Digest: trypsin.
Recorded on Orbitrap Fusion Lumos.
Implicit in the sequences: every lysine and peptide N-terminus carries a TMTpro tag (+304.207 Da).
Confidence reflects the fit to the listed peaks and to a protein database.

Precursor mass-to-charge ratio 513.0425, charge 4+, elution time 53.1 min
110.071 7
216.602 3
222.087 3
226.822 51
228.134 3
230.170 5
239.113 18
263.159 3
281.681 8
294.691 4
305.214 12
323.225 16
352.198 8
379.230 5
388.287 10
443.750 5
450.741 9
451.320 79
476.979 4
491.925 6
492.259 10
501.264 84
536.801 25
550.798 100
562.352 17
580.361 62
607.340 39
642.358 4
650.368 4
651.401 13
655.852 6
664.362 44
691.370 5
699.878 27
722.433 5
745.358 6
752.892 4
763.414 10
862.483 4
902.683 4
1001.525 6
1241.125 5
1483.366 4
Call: THLTEDVINAAEK, probability 99%
Modifications: only the fixed ones; Elemental formula: C77[13C]14H151N19[15N]4O29; Explained intensity: 73%; Bond coverage: 9 of 12; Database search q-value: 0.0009; Residues the ladder does not order: T1-T4
Peak labels: 110.071: Imm-H; 228.134: internal IN; 263.159: b2-H2O(2+); 281.681: y2-H2O(2+); 305.214: cleaved tag; 352.198: internal HLT; 379.230: b4(2+); 443.750: b5(2+); 451.320: y1; 492.259: b6-H2O(2+); 501.264: b6(2+); 550.798: b7(2+); 562.352: y2-H2O; 580.361: y2; 607.340: b8(2+); 651.401: y3; 655.852: b9-NH3(2+); 664.362: b9(2+); 691.370: b10-NH3(2+); 699.878: b10(2+); 722.433: y4; 1001.525: b6